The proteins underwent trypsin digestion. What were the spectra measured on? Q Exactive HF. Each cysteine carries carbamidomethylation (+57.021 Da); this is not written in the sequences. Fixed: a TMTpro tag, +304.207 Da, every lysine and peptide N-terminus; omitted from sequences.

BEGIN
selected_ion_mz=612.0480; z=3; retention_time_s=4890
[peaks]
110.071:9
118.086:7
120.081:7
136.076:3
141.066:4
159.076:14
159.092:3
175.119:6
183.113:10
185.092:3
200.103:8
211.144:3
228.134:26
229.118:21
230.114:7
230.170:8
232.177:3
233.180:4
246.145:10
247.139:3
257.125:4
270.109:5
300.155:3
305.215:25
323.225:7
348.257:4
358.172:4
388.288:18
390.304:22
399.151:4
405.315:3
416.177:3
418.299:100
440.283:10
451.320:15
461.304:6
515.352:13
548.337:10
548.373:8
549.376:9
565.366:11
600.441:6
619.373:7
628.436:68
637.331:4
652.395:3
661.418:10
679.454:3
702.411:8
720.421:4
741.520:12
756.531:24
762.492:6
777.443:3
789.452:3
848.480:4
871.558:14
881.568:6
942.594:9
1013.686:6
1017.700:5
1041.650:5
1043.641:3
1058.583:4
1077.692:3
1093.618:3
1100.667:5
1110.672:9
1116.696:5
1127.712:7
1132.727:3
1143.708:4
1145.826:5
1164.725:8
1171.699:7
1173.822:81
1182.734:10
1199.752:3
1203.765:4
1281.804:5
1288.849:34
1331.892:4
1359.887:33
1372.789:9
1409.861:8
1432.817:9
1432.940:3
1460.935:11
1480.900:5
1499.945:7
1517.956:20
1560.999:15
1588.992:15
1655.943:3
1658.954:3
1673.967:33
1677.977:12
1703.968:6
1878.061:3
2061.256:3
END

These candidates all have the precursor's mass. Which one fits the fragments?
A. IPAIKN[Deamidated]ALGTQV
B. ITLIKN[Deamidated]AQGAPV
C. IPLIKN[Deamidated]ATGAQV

Select C (IPLIKN[Deamidated]ATGAQV).

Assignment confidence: 99%
Matched peaks: {"y1": 118.086, "y2": 246.145, "y8": 1093.618, "b1": 418.299, "b2": 515.352, "b3": 628.436, "b4": 741.520, "b5": 1173.822, "b6": 1288.849, "b7": 1359.887, "b8": 1460.935, "b9": 1517.956, "b10": 1588.992, "y2-H2O": 228.134, "y2-NH3": 229.118, "y3-NH3": 300.155, "b9-H2O": 1499.945, "a1": 390.304, "a3": 600.441, "a5": 1145.826, "a7": 1331.892, "a8": 1432.940, "a10": 1560.999, "int. TG-H2O": 141.066, "int. TG": 159.076, "int. AQ": 200.103, "int. PL": 211.144, "int. ATG": 230.114, "int. GAQ": 257.125, "int. TGAQ": 358.172, "int. KN[Deamidated]": 548.337, "int. KN[Deamidated]A": 619.373, "int. IKN[Deamidated]": 661.418, "int. KN[Deamidated]AT": 720.421, "int. PLIK": 756.531, "int. PLIKN[Deamidated]": 871.558, "int. PLIKN[Deamidated]A": 942.594, "tag ion": 305.215}